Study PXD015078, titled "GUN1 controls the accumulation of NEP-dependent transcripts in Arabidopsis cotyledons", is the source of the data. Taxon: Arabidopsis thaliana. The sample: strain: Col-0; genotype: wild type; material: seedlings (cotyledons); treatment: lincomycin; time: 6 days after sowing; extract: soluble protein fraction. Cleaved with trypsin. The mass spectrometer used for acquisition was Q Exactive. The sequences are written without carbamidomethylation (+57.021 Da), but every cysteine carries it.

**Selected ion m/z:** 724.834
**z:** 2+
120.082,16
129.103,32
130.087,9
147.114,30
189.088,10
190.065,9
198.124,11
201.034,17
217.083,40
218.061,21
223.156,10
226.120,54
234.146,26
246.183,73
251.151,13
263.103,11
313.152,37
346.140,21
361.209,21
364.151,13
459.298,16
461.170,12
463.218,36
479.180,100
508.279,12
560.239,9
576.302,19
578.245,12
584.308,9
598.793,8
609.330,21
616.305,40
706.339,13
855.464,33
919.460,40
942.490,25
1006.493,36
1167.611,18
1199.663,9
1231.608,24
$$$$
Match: GCPQSPM[+15.9949]VIGGDSK
Conf.: 99%
PTMs: oxidation on M7; Chemical formula: C58H97N17O22S2; Explained intensity: 46%; Cleavages seen: 7 of 13; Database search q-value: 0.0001; Order taken from the database: G1-C2, P3-Q4, P6-V8, G10-D12
Identified fragments: 129.103 y1-H2O, 130.087 y1-NH3, 147.114 y1, 190.065 a2, 218.061 b2, 234.146 y2, 313.152 int PQS, 463.218 y5, 576.302 y6, 584.308 y12-CH4SO++, 616.305 y12++, 855.464 y9-CH4SO, 919.460 y9, 942.490 y10-CH4SO, 1006.493 y10, 1167.611 y12-CH4SO, 1231.608 y12